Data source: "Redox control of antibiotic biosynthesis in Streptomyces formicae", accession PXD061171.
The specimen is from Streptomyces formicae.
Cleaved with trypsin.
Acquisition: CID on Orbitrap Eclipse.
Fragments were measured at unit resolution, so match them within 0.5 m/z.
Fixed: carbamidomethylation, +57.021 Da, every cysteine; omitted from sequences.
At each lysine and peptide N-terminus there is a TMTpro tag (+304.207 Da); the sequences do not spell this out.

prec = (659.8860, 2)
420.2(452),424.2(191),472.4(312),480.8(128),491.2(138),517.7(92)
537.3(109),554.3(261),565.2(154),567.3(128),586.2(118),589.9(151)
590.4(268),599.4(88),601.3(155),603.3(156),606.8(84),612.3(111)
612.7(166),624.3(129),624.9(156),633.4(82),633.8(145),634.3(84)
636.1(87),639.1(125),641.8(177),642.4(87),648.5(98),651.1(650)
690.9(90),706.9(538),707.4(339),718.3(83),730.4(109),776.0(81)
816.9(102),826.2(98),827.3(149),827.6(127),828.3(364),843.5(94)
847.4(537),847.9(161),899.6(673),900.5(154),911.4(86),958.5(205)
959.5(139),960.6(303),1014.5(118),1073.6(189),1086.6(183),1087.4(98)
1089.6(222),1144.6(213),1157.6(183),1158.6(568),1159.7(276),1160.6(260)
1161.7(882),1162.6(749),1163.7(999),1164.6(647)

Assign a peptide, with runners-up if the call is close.
DAVQELIAR
Probability correct: 99%

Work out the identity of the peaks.
y(4): 472.4
y(5) +E: 601.3
y(7) +VQ: 828.3
y(8) +A: 899.6
b(1) +D: 420.2
b(2) +A: 491.2
b(3) +V: 590.4
b(5) +QE: 847.4
b(6) +L: 960.6
b(7) +I: 1073.6
b(8) +A: 1144.6
precursor-H2O(2+): 651.1
y(8) iso1: 900.5

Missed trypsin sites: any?
None were missed.

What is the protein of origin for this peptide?
Regulatory protein, MerR (KY5_5609, A0A291QGI4), residues 106 to 114.